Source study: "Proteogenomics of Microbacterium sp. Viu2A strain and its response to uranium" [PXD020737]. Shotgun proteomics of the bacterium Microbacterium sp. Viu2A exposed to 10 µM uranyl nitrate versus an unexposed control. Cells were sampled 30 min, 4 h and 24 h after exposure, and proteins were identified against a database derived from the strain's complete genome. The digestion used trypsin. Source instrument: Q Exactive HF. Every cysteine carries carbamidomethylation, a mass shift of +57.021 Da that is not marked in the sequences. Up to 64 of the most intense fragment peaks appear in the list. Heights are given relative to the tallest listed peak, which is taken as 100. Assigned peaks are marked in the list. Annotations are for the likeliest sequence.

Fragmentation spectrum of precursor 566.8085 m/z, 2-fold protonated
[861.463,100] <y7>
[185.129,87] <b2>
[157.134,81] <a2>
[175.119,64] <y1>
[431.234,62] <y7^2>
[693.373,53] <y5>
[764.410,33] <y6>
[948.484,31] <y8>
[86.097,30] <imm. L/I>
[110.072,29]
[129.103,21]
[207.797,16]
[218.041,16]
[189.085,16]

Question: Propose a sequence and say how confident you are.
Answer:
- ALSPAQDFKR [99%]

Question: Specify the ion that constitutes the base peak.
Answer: At m/z 861.463 the ion is y7, which denotes the last 7 residues (PAQDFKR), charge 1+.

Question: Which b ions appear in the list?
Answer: b2.